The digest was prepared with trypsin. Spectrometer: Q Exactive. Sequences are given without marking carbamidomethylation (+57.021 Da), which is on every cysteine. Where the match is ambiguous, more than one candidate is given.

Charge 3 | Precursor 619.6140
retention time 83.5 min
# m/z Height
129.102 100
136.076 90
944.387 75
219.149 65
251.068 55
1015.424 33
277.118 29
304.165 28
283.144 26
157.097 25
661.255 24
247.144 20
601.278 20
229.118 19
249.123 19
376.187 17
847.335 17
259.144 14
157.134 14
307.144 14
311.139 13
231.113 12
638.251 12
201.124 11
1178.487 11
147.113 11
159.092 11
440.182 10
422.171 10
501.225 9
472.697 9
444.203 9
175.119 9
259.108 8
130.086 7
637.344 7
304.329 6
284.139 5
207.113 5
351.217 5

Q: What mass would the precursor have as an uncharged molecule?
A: 1855.820 Da, calculated as (m/z − 1.00728) × 3.

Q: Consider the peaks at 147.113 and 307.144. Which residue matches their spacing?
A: A residue mass of 160.031, that of cysteine (C) with carbamidomethylation, matches the observed gap of 160.031.

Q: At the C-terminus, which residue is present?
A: The residue is lysine (K).

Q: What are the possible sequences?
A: GVFVEFYAPWCGHCK (99%)

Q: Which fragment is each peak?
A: [(147.113, "y(1)"), (307.144, "y(2)"), (444.203, "y(3)"), (501.225, "y(4)"), (661.255, "y(5)"), (847.335, "y(6)"), (944.387, "y(7)"), (472.697, "y(7)²⁺"), (1015.424, "y(8)"), (1178.487, "y(9)"), (157.097, "b(2)"), (304.165, "b(3)"), (130.086, "y(1)-NH3"), (129.102, "a(2)"), (201.124, "internal-VE-CO"), (219.149, "internal-VF-CO"), (229.118, "internal-VE"), (247.144, "internal-VF"), (249.123, "internal-EF-CO"), (259.108, "internal-EF-H2O"), (277.118, "internal-EF"), (283.144, "internal-FY-CO"), (284.139, "internal-PW"), (311.139, "internal-FY"), (376.187, "internal-FVE"), (422.171, "internal-EFY-H2O"), (440.182, "internal-EFY"), (638.251, "internal-PWCGH"), (136.076, "imm. Y"), (159.092, "imm. W")]

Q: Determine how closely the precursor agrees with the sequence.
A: The calculated m/z equals 619.6131; accordingly, the error equals +1.5 ppm.